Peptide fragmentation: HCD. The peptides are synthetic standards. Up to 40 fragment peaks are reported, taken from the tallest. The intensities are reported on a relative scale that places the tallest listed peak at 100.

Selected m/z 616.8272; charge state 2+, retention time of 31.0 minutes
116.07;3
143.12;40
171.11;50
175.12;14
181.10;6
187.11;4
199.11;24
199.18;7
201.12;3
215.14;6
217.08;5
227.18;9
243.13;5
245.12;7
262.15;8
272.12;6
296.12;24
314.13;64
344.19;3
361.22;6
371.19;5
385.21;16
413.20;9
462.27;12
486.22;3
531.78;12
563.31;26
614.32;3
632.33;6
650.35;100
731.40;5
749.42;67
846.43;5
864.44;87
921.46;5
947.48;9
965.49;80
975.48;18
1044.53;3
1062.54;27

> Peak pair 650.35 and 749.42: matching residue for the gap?
The two peaks differ by 99.07; this matches valine (V), residue mass 99.07.

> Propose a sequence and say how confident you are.
GLPTDVSTTVSR
P(correct): 99%
Alternatives: none

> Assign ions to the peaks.
y1 175.12 | y2 262.15 | y3 361.22 | y4 462.27 | y5 563.31 | y6 650.35 | y7 749.42 | y8 864.44 | y9 965.49 | y10 1062.54 | y10++ 531.78 | b2 171.11 | y2-NH3 245.12 | y3-NH3 344.19 | y6-H2O 632.33 | y7-H2O 731.40 | y8-H2O 846.43 | y9-H2O 947.48 | y10-H2O 1044.53 | a2 143.12 | internal PT-H2O 181.10 | internal VS 187.11 | internal PT 199.11 | internal TV 201.12 | internal TD 217.08 | internal PTD-H2O 296.12 | internal PTD 314.13 | internal PTDV 413.20

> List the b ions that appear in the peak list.
b2.

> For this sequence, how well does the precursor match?
The deviation from the calculated m/z of 616.8277 is -0.8 ppm.

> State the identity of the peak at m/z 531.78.
The peak at m/z 531.78 is the ion y10++, which here means the last 10 residues (PTDVSTTVSR), charge 2+.

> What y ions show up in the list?
y1, y2, y3, y4, y5, y6, y7, y8, y9 and y10.